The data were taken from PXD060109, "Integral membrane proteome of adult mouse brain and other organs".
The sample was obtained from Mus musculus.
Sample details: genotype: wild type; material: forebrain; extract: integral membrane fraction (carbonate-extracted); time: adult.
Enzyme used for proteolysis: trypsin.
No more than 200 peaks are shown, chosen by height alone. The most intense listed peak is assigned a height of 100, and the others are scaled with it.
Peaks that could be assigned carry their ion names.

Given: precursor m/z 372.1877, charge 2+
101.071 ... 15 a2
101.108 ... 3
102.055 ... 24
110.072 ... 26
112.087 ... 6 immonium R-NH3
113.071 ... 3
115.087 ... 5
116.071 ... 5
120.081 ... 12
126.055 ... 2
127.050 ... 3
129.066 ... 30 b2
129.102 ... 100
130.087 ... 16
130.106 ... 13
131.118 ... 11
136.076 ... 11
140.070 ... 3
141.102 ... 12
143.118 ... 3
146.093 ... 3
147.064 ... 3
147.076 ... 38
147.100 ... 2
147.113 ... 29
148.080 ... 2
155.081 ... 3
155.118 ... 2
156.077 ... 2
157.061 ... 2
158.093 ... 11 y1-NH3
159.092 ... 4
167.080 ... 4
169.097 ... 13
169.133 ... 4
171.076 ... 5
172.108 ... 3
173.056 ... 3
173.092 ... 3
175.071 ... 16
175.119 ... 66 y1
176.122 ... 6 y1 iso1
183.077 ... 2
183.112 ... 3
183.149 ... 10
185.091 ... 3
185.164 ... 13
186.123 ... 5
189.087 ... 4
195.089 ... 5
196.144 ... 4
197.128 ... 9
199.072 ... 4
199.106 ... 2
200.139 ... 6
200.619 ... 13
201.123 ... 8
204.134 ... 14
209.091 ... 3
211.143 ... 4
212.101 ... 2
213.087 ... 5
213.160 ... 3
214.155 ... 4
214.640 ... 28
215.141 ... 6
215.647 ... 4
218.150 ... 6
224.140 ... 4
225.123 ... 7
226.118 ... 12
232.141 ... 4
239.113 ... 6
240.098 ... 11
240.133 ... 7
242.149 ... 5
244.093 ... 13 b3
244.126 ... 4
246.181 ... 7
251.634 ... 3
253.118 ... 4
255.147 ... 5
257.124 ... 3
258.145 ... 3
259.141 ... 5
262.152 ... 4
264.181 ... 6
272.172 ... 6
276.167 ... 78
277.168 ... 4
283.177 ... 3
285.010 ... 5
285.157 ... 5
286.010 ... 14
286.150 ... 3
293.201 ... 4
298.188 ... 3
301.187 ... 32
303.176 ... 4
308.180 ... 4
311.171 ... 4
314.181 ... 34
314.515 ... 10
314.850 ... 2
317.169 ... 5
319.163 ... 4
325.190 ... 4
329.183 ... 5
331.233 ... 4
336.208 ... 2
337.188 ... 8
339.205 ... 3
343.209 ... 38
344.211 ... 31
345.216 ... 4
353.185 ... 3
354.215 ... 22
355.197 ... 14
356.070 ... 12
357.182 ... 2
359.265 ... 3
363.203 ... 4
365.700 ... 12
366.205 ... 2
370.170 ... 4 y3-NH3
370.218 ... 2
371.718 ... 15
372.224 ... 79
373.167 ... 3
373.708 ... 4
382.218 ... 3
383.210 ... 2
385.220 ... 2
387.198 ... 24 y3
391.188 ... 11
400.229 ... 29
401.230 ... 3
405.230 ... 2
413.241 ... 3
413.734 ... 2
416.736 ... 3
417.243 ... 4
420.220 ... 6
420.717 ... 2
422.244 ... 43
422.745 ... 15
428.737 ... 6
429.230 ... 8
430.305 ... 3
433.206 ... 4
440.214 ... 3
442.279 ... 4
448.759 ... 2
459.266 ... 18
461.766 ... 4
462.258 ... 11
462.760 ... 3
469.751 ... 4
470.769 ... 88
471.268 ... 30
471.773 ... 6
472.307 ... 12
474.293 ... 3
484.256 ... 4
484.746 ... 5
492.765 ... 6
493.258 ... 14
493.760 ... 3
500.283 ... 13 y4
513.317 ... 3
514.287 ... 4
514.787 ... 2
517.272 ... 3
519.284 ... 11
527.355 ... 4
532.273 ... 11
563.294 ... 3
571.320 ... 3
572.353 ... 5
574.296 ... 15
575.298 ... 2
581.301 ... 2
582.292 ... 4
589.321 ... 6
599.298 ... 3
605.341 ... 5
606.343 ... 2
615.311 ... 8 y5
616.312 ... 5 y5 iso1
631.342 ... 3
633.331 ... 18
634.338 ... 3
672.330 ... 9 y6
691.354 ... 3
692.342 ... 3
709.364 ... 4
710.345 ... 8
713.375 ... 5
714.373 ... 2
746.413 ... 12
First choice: AGDLPDR
Estimated probability: 90%
Other candidates: none
Mods: none | Elemental formula: C30H50N10O12 | Error: -0.2 ppm | Explained intensity: 11% | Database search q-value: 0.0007 | Order not shown by the fragments: P5-D6